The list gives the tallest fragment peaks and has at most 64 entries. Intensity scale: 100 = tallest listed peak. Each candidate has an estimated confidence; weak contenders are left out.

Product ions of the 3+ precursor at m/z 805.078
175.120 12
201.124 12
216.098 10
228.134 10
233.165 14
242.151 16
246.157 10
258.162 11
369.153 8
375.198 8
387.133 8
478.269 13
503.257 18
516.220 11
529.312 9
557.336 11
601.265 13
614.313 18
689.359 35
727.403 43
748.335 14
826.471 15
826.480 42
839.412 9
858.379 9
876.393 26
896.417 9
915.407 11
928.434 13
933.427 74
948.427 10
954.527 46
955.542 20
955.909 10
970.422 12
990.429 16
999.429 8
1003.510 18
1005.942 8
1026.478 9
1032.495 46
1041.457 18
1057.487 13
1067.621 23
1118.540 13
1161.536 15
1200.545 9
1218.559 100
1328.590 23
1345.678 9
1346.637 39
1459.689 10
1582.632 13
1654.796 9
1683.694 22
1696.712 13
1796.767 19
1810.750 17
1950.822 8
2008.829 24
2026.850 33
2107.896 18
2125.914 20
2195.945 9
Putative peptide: K[Carbamidomethyl]LEADLVQIQGEVEDSVQEAR (0.40); [Carbamidomethyl]-KLEADLVQIQGEVEDSVQEAR (0.15); KLE[Carbamidomethyl]ADLVQIQGEVEDSVQEAR (0.10); KLEAD[Carbamidomethyl]LVQIQGEVEDSVQEAR (0.05)
Explained peaks (best match):
ion	m/z
y1	175.120
int VQ	228.134
int QI	242.151
y2	246.157
y3	375.198
y4	503.257
y11-NH3^2	601.265
b5	614.313
y6	689.359
b6	727.403
b7	826.471
y8-H2O	915.407
y8	933.427
b8	954.527
y9	1032.495
b9	1067.621
y10	1161.536
y11-H2O	1200.545
y11	1218.559
y12-H2O	1328.590
y12	1346.637
y13	1459.689

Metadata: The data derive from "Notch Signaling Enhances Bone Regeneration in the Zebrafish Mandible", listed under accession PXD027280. The sample was prepared from Danio rerio. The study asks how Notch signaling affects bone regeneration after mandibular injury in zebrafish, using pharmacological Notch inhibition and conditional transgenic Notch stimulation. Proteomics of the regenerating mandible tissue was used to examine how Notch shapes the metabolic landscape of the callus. Experimental condition: material: regenerating mandible tissue. Enzyme used for proteolysis: trypsin. Instrument of acquisition: Q Exactive HF. The software merged each recognised isotope cluster into one peak at charge 1.